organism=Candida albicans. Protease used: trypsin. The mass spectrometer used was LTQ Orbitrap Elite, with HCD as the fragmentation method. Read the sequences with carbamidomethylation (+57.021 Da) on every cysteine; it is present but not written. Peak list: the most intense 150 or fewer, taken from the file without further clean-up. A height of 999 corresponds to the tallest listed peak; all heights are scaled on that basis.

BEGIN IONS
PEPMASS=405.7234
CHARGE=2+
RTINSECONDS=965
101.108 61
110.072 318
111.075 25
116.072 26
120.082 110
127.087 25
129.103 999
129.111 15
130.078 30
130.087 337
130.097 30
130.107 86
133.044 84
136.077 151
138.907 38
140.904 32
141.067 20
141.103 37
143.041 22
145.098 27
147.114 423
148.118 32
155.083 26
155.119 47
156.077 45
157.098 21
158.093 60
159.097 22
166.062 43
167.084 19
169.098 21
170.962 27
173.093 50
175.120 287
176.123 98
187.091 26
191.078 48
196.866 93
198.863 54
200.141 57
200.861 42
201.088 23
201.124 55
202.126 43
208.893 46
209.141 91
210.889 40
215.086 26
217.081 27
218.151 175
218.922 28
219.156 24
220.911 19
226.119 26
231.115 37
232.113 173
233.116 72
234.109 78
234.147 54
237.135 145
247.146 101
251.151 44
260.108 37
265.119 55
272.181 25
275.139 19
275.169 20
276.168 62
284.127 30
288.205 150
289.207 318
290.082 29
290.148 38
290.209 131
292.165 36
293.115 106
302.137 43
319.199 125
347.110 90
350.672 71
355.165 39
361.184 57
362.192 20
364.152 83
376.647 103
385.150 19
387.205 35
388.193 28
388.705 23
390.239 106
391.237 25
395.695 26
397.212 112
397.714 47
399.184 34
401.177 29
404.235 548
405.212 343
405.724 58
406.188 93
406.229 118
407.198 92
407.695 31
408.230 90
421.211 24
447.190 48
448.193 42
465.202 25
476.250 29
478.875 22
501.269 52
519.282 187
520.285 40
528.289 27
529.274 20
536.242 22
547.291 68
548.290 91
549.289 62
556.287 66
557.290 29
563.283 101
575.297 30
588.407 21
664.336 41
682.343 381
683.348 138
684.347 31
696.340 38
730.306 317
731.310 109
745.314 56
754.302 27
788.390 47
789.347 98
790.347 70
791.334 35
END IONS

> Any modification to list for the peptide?
No, nothing to report.

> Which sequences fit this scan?
1. KYEATAK, confident

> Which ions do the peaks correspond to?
{"101.108": "a1", "129.103": "y1-H2O", "130.087": "y1-NH3", "136.077": "imm Y", "147.114": "y1", "148.118": "y1 isotope", "200.141": "y2-H2O", "201.124": "y2-NH3", "218.151": "y2", "219.156": "y2 isotope", "275.139": "b2-NH3", "284.127": "EAT-H2O internal", "292.165": "b2", "302.137": "EAT internal", "319.199": "y3", "364.152": "YEA internal", "390.239": "y4", "397.212": "precursor-NH3^2", "397.714": "precursor-NH3^2 isotope", "405.724": "precursor^2", "421.211": "b3", "465.202": "YEAT internal", "501.269": "y5-H2O", "519.282": "y5", "520.285": "y5 isotope", "664.336": "b6", "682.343": "y6", "683.348": "y6 isotope", "684.347": "y6 2nd isotope"}

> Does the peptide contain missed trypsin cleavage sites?
Yes: after K1 (1 in all).

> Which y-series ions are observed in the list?
y1, y2, y3, y4, y5 and y6.

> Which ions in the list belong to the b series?
b2, b3 and b6.

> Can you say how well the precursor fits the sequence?
The error is +4.8 ppm relative to the theoretical m/z of 405.7214.